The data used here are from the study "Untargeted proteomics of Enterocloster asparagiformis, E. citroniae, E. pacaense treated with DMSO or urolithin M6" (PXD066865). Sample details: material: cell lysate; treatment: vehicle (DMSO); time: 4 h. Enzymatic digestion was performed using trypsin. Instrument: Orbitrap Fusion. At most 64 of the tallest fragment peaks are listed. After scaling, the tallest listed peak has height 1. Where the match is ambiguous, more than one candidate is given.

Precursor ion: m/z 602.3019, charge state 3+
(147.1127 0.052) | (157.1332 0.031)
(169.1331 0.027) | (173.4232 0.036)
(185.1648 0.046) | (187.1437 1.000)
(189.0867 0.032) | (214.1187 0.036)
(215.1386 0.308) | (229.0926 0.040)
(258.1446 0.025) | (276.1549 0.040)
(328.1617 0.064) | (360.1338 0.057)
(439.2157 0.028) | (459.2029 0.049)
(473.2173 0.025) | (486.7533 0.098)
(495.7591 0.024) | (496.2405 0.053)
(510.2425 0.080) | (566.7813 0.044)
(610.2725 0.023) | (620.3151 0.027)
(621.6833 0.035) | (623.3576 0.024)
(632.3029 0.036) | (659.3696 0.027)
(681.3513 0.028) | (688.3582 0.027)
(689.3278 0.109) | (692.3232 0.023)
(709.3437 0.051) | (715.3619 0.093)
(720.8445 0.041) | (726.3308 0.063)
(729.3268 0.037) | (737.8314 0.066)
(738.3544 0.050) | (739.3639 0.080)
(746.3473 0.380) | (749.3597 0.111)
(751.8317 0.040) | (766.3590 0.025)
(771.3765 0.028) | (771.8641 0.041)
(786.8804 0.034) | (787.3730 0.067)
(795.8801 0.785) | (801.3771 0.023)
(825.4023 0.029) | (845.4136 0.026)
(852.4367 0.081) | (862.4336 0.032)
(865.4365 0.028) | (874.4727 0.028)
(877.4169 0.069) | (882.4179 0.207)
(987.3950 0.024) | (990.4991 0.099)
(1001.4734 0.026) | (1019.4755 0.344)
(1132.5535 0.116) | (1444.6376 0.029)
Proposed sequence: TLVNNMIHGVTEGYEK - 99%
Elemental formula: C78H125N21O26S | Monoisotopic mass: 1803.8825 Da | Precursor mass error: +0.7 ppm | Share of listed intensity explained: 73% | Cleavages seen: 13 of 15 | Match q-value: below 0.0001 | Neutral mass: 1803.884 Da | Order taken from the database: T1-L2, T11-E12
Fragment ions:
y1+ 147.1127
a2+ 187.1437
internal VN 214.1187
b2+ 215.1386
internal NN 229.0926
y2-H2O+ 258.1446
y2+ 276.1549
internal VNN 328.1617
internal NNM 360.1338
y3+ 439.2157
internal VNNM 459.2029
internal NNMI 473.2173
y4+ 496.2405
y9++ 510.2425
y10++ 566.7813
y11++ 632.3029
y12++ 689.3278
y6+ 726.3308
y13-NH3++ 737.8314
y13++ 746.3473
y14-H2O++ 786.8804
y14-NH3++ 787.3730
y14++ 795.8801
y7+ 825.4023
y8+ 882.4179
y9-H2O+ 1001.4734
y9+ 1019.4755
y10+ 1132.5535